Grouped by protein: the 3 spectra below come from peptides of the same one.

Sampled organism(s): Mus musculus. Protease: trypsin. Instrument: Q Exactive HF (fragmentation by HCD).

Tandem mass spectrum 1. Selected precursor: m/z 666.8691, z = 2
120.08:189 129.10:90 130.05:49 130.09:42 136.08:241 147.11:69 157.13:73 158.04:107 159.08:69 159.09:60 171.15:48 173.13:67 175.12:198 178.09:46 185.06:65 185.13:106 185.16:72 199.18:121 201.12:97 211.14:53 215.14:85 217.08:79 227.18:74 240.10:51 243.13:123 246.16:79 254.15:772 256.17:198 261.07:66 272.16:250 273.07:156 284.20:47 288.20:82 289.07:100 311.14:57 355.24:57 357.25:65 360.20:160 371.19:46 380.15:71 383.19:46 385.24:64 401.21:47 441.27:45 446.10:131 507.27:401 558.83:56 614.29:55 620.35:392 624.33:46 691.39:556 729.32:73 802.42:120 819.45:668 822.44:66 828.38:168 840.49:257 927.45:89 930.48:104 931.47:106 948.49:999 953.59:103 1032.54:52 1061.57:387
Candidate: ASLLEQALFNAR (very high)
Fragment annotation: y1 at 175.12; y2 at 246.16; y3 at 360.20; y4 at 507.27; y5 at 620.35; y6 at 691.39; y7 at 819.45; y8 at 948.49; y9 at 1061.57; b2 at 159.08; b3 at 272.16; b4 at 385.24; y7-17 at 802.42; y8-18 at 930.48; b3-18 at 254.15; b6-18 at 624.33; a4 at 357.25; int. AL-28 at 157.13; int. SL-28 at 173.13; int. AL at 185.13; int. LL-28 at 199.18; int. SL at 201.12; int. LE-28 at 215.14; int. LL at 227.18; int. LE at 243.13; int. LEQ at 371.19; imm(F) at 120.08

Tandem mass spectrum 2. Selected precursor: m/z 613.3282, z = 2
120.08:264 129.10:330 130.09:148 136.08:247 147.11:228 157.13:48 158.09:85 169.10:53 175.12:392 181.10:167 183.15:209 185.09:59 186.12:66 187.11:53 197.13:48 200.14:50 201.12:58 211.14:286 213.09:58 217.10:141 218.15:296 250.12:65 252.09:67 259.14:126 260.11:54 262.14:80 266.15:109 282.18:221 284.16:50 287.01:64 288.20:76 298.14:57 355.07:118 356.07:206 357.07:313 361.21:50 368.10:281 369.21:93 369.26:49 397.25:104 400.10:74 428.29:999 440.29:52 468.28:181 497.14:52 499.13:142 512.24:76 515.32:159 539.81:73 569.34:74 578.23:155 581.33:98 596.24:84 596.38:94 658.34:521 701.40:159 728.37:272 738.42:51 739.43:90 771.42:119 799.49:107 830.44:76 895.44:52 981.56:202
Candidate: M[+15.9949]PPLIPAEVDK (very high)
Fragment annotation: y1 at 147.11; y2 at 262.14; y3 at 361.21; y6 at 658.34; y7 at 771.42; y9 at 981.56; y10^2+ at 539.81; y1-18 at 129.10; y1-17 at 130.09; b2-64 at 181.10; a2 at 217.10; parent-64^2+ at 581.33

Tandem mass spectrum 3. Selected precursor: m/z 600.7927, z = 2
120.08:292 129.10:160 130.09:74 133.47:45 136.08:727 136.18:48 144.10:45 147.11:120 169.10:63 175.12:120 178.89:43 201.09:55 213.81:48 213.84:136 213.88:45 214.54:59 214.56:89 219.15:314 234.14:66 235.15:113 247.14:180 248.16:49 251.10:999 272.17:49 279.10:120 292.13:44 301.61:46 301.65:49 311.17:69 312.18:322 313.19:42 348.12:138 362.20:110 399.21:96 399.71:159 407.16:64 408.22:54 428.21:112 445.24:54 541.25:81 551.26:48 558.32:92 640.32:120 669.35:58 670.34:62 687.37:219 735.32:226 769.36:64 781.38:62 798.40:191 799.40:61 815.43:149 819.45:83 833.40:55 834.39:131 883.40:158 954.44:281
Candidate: VFANEVNDHR (very high)
Fragment annotation: y1 at 175.12; y2 at 312.18; y4 at 541.25; y5 at 640.32; y6 at 769.36; y7 at 883.40; y8 at 954.44; y9^2+ at 551.26; b2 at 247.14; a2 at 219.15; imm(F) at 120.08

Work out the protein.
Microtubule-actin cross-linking factor 1, isoforms 6/7 (Macf1, Q69ZZ9).